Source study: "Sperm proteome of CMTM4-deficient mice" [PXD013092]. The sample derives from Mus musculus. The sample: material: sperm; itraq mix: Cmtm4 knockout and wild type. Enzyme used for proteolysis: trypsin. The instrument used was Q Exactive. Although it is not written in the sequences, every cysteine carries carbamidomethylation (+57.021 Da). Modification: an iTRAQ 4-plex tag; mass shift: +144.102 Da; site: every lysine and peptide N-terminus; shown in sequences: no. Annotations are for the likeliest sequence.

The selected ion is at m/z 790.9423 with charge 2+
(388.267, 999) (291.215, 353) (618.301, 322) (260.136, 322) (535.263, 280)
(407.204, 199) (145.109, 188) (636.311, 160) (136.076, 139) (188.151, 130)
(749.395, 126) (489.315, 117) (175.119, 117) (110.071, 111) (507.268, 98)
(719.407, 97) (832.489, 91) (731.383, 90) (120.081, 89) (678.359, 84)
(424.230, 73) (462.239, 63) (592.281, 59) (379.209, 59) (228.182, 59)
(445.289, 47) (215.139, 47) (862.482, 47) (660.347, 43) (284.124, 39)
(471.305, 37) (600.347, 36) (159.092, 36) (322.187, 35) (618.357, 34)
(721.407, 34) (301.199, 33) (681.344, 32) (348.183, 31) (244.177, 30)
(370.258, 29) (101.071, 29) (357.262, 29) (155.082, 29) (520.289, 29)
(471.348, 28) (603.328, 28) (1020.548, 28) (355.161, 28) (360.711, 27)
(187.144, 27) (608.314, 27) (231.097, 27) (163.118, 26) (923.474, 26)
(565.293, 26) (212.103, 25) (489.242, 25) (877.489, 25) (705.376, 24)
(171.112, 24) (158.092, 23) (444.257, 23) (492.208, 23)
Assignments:
immonium Q 101.071
immonium F 120.081
tag ion 145.109
internal-TL-CO 187.144
internal-TL 215.139
internal-TE 231.097
b1+ 260.136
y1+ 291.215
y2-H2O+ 370.258
a2+ 379.209
y2+ 388.267
b2+ 407.204
y3-H2O+ 471.305
y3+ 489.315
a3+ 507.268
b3+ 535.263
y4-H2O+ 600.347
a4+ 608.314
b4-H2O+ 618.301
y4+ 618.357
b4+ 636.311
y5+ 719.407
b5-H2O+ 731.383
b5+ 749.395
y6+ 832.489
b6+ 862.482
ID: DFQTLLTETPK (0.99)
Elemental formula: C66[13C]6H117N15[15N]2O22 | Mass error: -0.0 ppm | Matched intensity: 70% | Measured neutral mass: 1579.870 Da | Stretches of unproven order: none